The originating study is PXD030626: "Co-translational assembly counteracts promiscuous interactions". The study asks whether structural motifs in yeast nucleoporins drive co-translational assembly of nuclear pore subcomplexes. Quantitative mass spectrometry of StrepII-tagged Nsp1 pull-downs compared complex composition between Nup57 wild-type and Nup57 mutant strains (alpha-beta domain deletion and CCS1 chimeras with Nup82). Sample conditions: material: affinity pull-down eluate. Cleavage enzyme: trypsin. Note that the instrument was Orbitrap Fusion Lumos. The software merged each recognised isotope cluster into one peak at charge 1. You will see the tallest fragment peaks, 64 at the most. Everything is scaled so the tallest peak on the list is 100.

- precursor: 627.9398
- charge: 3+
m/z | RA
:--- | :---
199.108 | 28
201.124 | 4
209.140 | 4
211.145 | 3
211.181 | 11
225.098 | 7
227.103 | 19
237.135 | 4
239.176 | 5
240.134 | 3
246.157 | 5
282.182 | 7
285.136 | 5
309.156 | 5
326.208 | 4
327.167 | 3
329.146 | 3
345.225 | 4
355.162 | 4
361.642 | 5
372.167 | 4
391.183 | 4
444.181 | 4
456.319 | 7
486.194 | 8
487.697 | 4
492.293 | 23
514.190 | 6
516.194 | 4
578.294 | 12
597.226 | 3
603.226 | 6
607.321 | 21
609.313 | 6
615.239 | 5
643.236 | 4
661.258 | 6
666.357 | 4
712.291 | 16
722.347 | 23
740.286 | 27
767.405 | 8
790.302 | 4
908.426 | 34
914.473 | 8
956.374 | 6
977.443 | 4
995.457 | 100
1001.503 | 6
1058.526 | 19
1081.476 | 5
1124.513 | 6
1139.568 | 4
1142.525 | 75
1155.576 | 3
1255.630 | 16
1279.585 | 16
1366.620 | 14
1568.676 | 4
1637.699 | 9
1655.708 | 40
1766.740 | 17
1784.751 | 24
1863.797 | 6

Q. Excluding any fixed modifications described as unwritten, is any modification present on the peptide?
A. Nope.

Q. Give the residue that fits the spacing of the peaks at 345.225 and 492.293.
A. Observed difference: 147.068. Matching residue: phenylalanine (F). Residue mass: 147.068.

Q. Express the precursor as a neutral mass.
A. Multiplying (m/z − 1.00728) by 3 gives a neutral mass of 1880.798 Da.

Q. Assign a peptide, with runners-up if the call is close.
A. PESSDSHFSWDDFVAR - very strong, 99%

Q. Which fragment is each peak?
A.
- a2, 199.108
- int. SH, 225.098
- b2, 227.103
- y2, 246.157
- int. HF, 285.136
- y3, 345.225
- b7-H2O++, 361.642
- int. SHF, 372.167
- b8++, 444.181
- b9++, 487.697
- y4, 492.293
- b5, 516.194
- b6, 603.226
- y5, 607.321
- a7, 712.291
- y6, 722.347
- b7, 740.286
- y7, 908.426
- b9-H2O, 956.374
- y8-H2O, 977.443
- y8, 995.457
- y9-H2O, 1124.513
- y9, 1142.525
- y10, 1279.585
- y11, 1366.620
- y13, 1568.676
- y14-H2O, 1637.699
- y14, 1655.708
- y15-H2O, 1766.740
- y15, 1784.751

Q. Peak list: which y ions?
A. y2, y3, y4, y5, y6, y7, y8, y9, y10, y11, y13, y14 and y15.

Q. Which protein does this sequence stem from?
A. Methionine--tRNA ligase, cytoplasmic (MES1, P00958), residues 558 to 573.